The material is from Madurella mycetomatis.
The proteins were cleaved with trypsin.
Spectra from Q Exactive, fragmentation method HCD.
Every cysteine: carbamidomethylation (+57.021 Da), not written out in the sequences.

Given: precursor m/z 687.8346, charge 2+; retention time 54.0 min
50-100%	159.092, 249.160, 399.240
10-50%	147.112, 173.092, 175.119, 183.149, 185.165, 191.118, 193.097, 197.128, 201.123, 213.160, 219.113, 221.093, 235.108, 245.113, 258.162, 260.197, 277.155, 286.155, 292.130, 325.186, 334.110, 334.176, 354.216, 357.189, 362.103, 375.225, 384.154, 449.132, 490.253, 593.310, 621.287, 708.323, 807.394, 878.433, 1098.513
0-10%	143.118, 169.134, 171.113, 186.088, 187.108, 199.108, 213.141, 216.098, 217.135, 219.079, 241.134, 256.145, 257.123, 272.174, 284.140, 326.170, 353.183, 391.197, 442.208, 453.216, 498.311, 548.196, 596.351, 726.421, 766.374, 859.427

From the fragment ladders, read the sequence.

With a charge of 2+, the precursor at m/z 687.8346 amounts to 1373.655 Da as a neutral molecule.

For the y series, read from the C-terminus and start from water plus a proton (19.018):
y1 147.112: +128.094 = K
y2 260.197: +113.085 = L/I
y3 375.225: +115.028 = D
y4 490.253: +115.028 = D
y5 621.287: +131.034 = M
y6 708.323: +87.036 = S
y7 807.394: +99.071 = V
y8 878.433: +71.039 = A
y10 1098.513: +220.080 = a gap consistent with G + Y
Gap from the last y ion to MH+: 276.15 = a gap consistent with L/I + Y

Start at 1.007 (a proton) and follow the b series from the N-terminus:
b2 277.155: +276.148 = a gap consistent with L/I + Y
b3 334.176: +57.021 = G

Given the precursor mass, the b ion at 334.176 and the y ion at 878.433 break bonds that are 163.06 apart: Y

Sequence with mass gaps: [gap 276.148]GYAVSMDDLK. Mass does not tell L from I, so L stands for either.

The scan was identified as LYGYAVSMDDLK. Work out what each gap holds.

276.148 = LY (calculated 276.147)
Calculated mass 1373.654 Da; observed 1373.655 Da.

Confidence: 99%
What each peak is:
147.112: y1
249.160: a2
260.197: y2
277.155: b2
292.130: internal GYA
334.110: internal SMD
334.176: b3
362.103: internal MDD
375.225: y3
384.154: internal YGY
391.197: internal GYAV
449.132: internal SMDD
490.253: y4
621.287: y5
708.323: y6
807.394: y7
878.433: y8
1098.513: y10